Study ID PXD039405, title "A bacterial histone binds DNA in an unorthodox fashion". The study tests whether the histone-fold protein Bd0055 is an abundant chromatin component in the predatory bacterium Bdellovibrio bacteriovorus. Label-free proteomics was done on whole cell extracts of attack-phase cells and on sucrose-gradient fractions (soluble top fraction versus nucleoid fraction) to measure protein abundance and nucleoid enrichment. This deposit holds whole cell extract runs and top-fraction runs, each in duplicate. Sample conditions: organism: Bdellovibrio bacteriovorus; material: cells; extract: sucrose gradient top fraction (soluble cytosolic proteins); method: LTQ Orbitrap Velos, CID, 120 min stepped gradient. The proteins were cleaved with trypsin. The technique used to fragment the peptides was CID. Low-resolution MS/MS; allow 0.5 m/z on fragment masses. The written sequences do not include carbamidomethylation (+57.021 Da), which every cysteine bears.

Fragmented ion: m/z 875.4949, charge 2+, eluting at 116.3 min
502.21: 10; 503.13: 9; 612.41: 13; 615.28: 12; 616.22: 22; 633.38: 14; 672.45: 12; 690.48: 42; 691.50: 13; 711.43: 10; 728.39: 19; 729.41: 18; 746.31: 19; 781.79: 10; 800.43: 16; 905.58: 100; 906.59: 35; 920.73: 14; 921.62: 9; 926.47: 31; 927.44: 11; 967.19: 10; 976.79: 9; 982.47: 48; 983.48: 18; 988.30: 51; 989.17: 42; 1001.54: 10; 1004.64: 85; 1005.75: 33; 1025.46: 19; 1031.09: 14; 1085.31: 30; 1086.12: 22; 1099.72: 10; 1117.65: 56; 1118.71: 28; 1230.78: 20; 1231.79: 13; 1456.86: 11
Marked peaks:
m/z 690.48: y6
m/z 905.58: y8
m/z 1004.64: y9
m/z 1117.65: y10
m/z 1230.78: y11
m/z 633.38: b5
m/z 746.31: b6
m/z 1456.86: b13
m/z 672.45: y6-H2O
m/z 800.43: y7-H2O
m/z 1099.72: y10-H2O
m/z 502.21: b4-H2O
m/z 615.28: b5-H2O
m/z 728.39: b6-H2O
m/z 616.22: b5-NH3 or y11 2+
m/z 691.50: y6 isotope
m/z 906.59: y8 isotope
m/z 1005.75: y9 isotope
m/z 1118.71: y10 isotope
m/z 1231.79: y11 isotope
Rank 1: ENFELLVSKPTVVFK
Est. probability: 90%
Calculated mass: 1748.9713 Da
Bond coverage: 6 of 14
Neutral mass: 1748.975 Da
Order not fixed by the main ion series: E1-E4, S8-K9, P10-V13, F14-K15